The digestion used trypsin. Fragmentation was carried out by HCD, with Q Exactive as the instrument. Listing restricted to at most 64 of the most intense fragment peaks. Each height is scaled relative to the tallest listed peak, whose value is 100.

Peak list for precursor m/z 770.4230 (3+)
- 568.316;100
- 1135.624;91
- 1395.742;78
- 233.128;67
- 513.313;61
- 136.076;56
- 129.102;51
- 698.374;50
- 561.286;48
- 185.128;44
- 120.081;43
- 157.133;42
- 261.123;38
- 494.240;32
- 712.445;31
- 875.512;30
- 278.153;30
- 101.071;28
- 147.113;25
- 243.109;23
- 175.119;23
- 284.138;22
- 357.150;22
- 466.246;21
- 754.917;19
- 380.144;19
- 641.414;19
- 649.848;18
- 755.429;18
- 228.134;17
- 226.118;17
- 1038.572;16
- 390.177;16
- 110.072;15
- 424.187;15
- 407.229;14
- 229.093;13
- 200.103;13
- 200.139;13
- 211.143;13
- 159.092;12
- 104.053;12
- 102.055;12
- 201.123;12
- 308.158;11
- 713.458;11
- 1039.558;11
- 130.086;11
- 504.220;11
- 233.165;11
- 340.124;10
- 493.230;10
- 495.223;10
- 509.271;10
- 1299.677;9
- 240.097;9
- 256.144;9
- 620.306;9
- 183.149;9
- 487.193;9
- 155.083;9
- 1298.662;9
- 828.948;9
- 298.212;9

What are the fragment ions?
175.12	y1
513.31	y5
641.41	y6
712.45	y7
875.51	y8
1038.57	y9
1135.62	y10
568.32	y10^2
649.85	y11^2
1395.74	y12
698.37	y12^2
754.92	y13^2
185.13	b2
298.21	b3
509.27	b5-NH3
157.13	a2
183.15	internal LP-CO
200.14	internal AK
211.14	internal LP
228.13	internal IN
229.09	internal NN
233.13	internal PY-CO
243.11	internal NQ
261.12	internal PY
357.15	internal NNQ
390.18	internal NQF
424.19	internal YPY
495.22	internal PYYA
504.22	internal NNQF
101.07	imm Q
120.08	imm F
136.08	imm Y

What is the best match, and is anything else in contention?
ALINNQFLPYPYYAKPAAVR (confidence 99%)